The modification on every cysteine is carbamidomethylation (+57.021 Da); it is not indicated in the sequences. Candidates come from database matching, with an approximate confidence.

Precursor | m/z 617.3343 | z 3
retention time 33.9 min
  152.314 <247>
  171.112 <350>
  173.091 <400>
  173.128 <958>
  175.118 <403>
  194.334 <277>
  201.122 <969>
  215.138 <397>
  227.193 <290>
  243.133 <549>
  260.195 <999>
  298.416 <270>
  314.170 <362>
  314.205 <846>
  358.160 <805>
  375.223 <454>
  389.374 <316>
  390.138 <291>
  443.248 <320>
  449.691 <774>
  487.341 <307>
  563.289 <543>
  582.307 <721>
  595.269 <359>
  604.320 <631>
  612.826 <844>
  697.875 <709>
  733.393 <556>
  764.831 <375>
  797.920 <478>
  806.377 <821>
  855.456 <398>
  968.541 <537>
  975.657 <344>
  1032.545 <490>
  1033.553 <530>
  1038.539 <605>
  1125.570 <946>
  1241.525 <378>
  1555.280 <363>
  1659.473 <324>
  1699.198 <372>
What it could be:
1. AALEAGIVSGGGTALAQAHR, probable, 90%
Modified residues: none
Monoisotopic mass: 1848.9806 Da
Precursor error: +0.2 ppm
Explained intensity: 28%
Source protein: Chaperonin-like protein MimG (mimG, A0QTV4)
Taxon: Mycolicibacterium smegmatis
Measured neutral mass: 1848.981 Da
Order taken from the database: A1-L3, G6-I7, G10-L15, A16-H19
Peak annotations:
  152.314 <247> = none
  171.112 <350> = none
  173.091 <400> = none
  173.128 <958> = none
  175.118 <403> = y1
  194.334 <277> = none
  201.122 <969> = none
  215.138 <397> = none
  227.193 <290> = none
  243.133 <549> = none
  260.195 <999> = none
  298.416 <270> = none
  314.170 <362> = int ALE
  314.205 <846> = none
  358.160 <805> = none
  375.223 <454> = none
  389.374 <316> = none
  390.138 <291> = none
  443.248 <320> = none
  449.691 <774> = none
  487.341 <307> = none
  563.289 <543> = y12^2
  582.307 <721> = y5
  595.269 <359> = none
  604.320 <631> = none
  612.826 <844> = y13^2
  697.875 <709> = y15^2
  733.393 <556> = y16^2
  764.831 <375> = none
  797.920 <478> = y17^2
  806.377 <821> = none
  855.456 <398> = none
  968.541 <537> = none
  975.657 <344> = none
  1032.545 <490> = none
  1033.553 <530> = none
  1038.539 <605> = y11
  1125.570 <946> = y12
  1241.525 <378> = none
  1555.280 <363> = none
  1659.473 <324> = none
  1699.198 <372> = none

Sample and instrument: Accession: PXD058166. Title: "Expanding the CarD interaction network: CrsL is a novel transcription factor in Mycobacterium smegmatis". Source species: Mycolicibacterium smegmatis. Sample details: material: cells; genotype: ApeB-FLAG; treatment: anhydrotetracycline induction; dose: 10 ng/mL anhydrotetracycline; time: stationary phase (24 h); medium: Middlebrook 7H9 with 0.2% glycerol and 0.05% Tween 80; extract: anti-FLAG immunoprecipitation eluate. The protease used was trypsin. Setup: Orbitrap Fusion Lumos, HCD.